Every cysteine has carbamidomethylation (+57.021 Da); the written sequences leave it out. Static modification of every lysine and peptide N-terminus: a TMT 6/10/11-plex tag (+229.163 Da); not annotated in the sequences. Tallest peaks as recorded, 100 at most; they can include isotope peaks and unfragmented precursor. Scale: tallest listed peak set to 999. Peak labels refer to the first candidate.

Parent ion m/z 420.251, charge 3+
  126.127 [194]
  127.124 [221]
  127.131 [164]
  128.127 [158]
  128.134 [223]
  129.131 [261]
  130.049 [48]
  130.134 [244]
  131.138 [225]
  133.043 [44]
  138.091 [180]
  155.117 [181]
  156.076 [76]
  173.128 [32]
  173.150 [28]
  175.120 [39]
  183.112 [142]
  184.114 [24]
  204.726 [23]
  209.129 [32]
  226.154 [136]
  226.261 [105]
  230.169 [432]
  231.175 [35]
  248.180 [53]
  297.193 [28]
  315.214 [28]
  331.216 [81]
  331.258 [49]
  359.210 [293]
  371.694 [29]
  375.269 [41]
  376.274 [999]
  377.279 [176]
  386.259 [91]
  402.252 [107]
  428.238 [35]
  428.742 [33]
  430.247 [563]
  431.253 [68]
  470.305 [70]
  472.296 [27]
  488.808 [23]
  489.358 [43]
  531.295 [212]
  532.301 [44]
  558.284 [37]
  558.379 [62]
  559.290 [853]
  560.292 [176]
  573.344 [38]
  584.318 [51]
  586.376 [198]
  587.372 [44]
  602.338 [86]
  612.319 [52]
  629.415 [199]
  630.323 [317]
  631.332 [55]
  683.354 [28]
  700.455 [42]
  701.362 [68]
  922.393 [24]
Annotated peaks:
126.127 tag reporter
127.124 tag reporter
127.131 tag reporter
128.127 tag reporter
128.134 tag reporter
129.131 tag reporter
130.134 tag reporter
131.138 tag reporter
155.117 S(-18.01)I-CO internal
183.112 S(-18.01)I internal
184.114 S(-18.01)I internal+i
230.169 intact tag
231.175 intact tag+i
315.214 y4²⁺
331.216 a1
359.210 b1
376.274 y1
377.279 y1+i
402.252 a2
430.247 b2
431.253 b2+i
489.358 y2
531.295 a3
532.301 a3+i
558.379 y3
559.290 b3
560.292 b3+i
612.319 b4-H2O
629.415 y4
630.323 b4
631.332 b4+i
683.354 b5-H2O
700.455 y5
701.362 b5
Rank 1: EAEAAS(-18.01)IK
ID confidence: high, 90%
PTMs: dehydration on S6
Formula: C50[13C]8H97N11[15N]2O17
Theoretical neutral mass: 1257.7334 Da
Protein: Vinculin (VCL, P18206)
Location: 1108-1115

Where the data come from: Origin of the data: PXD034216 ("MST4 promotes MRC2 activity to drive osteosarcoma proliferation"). Source organism: Homo sapiens. Conditions of this sample: strain: SaOS-2; material: osteosarcoma cells; tmt mix: MST4 overexpression and empty vector control, three replicates each. For digestion, trypsin was used. Instrument: Orbitrap Fusion (fragmentation by HCD).